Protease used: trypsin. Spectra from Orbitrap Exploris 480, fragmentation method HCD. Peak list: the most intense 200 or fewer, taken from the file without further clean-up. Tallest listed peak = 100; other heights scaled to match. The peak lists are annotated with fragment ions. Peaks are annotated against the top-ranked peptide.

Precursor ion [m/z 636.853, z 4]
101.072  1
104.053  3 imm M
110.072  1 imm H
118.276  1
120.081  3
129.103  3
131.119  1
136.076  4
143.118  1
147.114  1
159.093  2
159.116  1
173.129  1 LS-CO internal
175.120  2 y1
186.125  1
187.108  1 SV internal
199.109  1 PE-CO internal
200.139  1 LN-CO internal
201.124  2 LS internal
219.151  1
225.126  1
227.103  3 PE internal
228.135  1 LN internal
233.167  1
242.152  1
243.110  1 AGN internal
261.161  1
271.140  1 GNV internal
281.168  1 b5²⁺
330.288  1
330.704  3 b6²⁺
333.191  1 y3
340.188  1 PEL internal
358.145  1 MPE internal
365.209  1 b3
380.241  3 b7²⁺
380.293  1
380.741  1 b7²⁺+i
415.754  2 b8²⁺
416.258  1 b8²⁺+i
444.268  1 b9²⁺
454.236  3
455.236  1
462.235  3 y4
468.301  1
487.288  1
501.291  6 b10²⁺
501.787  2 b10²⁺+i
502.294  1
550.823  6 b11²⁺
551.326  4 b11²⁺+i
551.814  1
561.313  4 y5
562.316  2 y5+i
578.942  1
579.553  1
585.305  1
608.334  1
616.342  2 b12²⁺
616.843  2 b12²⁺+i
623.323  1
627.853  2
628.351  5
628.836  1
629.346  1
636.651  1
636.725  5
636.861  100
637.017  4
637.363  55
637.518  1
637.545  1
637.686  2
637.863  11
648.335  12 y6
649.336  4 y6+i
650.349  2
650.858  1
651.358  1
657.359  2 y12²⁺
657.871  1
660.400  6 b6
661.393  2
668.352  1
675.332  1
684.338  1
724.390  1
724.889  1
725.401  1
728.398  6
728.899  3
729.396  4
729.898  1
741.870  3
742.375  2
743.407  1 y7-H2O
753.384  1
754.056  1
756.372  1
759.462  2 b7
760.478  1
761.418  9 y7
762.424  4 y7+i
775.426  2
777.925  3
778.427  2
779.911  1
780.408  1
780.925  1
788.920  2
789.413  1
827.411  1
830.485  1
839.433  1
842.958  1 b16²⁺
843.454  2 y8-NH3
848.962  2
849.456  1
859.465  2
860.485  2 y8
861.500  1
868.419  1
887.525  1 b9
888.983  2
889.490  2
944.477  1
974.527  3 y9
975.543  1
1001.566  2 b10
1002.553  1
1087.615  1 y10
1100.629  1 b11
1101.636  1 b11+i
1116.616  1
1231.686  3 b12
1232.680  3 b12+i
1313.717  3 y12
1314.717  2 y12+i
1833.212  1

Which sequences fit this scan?
RHAPVVVAGNVMPELNVLSVESAR
Confidence: 0.99
Alternatives: -